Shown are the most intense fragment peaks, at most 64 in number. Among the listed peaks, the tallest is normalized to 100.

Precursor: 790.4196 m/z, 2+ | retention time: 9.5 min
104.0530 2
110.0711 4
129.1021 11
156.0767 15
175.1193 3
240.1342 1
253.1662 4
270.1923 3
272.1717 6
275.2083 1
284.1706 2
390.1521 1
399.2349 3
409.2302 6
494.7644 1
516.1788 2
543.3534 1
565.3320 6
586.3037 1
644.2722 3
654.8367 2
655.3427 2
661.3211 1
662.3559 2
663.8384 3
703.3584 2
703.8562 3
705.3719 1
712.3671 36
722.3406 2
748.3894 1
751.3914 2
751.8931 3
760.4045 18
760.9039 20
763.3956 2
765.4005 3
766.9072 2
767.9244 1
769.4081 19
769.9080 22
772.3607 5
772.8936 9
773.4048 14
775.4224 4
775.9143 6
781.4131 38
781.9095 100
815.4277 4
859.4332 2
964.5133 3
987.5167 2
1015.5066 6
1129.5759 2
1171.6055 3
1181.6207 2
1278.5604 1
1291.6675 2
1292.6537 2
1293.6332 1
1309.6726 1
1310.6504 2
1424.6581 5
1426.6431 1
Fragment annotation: y1 175.1193, y2 272.1717, y3 409.2302, y4 565.3320, y11 1310.6504, b2 270.1923, b3 399.2349, b7 815.4277, b9 1015.5066, b10 1171.6055, b10^2 586.3037, b11^2 654.8367, b12^2 703.3584, y6-NH3 748.3894, b2-NH3 253.1662, a9 987.5167, prec-H2O^2 781.4131, prec-NH3^2 781.9095, imm H 110.0711, b11^2 13C 655.3427, b12^2 13C 703.8562
Top hit: IRESLSEAERHPR [very strong, 99%]
PTMs: none; Formula: C65H110N24O22; Theoretical neutral mass: 1578.8227 Da; Mass error: +1.3 ppm; Explained intensity: 46%; Bonds covered: 7 of 12; Protein: Uncharacterized protein (Amuc_1426, B2UKX5); Species: Akkermansia muciniphila

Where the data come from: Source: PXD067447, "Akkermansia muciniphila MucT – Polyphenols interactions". The sample was prepared from Akkermansia muciniphila ATCC BAA-835. Conditions of this sample: strain: MucT (ATCC BAA-835); material: cells; medium: basal medium; treatment: vehicle control; time: 21 h. The peptides come from proteins digested with trypsin. The fragmentation method was HCD, and the measurements were made on Orbitrap Exploris 480.